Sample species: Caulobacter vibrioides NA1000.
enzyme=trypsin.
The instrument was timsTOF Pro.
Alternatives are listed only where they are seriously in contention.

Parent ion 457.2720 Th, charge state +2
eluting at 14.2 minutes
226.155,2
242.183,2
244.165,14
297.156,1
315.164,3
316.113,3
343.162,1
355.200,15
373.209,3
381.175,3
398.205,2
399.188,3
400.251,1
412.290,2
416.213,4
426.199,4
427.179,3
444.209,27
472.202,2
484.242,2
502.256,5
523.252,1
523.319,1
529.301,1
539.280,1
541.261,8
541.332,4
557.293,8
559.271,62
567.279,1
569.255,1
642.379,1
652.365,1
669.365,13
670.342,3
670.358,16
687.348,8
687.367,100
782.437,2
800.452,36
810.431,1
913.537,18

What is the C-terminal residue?
Residue: lysine (K).

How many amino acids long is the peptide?
It has 8 residues.

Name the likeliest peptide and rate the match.
LLKGEEPK
ID confidence: 99%

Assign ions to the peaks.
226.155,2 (y2-H2O)
242.183,2 (unassigned)
244.165,14 (y2)
297.156,1 (int. KGE-H2O)
315.164,3 (int. KGE)
316.113,3 (int. GEE)
343.162,1 (unassigned)
355.200,15 (y3-H2O)
373.209,3 (y3)
381.175,3 (unassigned)
398.205,2 (unassigned)
399.188,3 (unassigned)
400.251,1 (unassigned)
412.290,2 (b4)
416.213,4 (unassigned)
426.199,4 (unassigned)
427.179,3 (unassigned)
444.209,27 (int. KGEE)
472.202,2 (unassigned)
484.242,2 (y4-H2O)
502.256,5 (y4)
523.252,1 (unassigned)
523.319,1 (b5-H2O)
529.301,1 (unassigned)
539.280,1 (unassigned)
541.261,8 (y5-H2O)
541.332,4 (b5)
557.293,8 (unassigned)
559.271,62 (y5)
567.279,1 (unassigned)
569.255,1 (unassigned)
642.379,1 (unassigned)
652.365,1 (b6-H2O)
669.365,13 (y6-H2O)
670.342,3 (y6-NH3)
670.358,16 (unassigned)
687.348,8 (unassigned)
687.367,100 (y6)
782.437,2 (y7-H2O)
800.452,36 (y7)
810.431,1 (unassigned)
913.537,18 (p)

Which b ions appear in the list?
b4 and b5.

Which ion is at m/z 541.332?
The peak at m/z 541.332 is assigned to b5, which represents the first 5 residues (LLKGE), charge 1+.

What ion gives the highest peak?
At m/z 687.367: y6, corresponding to the last 6 residues (KGEEPK), charge 1+.

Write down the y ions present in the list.
y2, y3, y4, y5, y6 and y7.